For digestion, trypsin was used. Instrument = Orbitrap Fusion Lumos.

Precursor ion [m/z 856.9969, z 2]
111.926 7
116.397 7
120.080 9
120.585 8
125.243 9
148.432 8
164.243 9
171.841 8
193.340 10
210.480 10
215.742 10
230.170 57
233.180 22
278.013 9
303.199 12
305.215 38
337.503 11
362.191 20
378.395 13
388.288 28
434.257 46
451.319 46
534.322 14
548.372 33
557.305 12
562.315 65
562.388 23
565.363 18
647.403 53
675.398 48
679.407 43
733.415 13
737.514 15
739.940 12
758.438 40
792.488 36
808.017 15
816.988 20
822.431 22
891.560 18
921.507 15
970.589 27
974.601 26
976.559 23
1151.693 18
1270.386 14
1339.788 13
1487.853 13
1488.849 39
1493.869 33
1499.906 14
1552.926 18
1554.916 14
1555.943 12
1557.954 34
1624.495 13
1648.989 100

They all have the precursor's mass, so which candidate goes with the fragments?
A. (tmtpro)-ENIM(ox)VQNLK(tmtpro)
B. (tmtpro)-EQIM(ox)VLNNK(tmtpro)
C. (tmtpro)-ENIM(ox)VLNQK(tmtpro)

B - (tmtpro)-EQIM(ox)VLNNK(tmtpro). Matching the b and y ions to the spectrum gives 2 for A, 10 for B and 2 for C.

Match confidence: 99%
Matched peaks: 562.32 [b2], 647.40 [a3], 675.40 [b3], 451.32 [y1], 434.26 [b1], 679.41 [y3], 758.44 [b4-CH4SO], 305.22 [tag ion], 792.49 [y4], 970.59 [b6-CH4SO], 974.60 [y6-CH4SO], 822.43 [b4], 891.56 [y5], 565.36 [y2], 921.51 [b5], 534.32 [a2]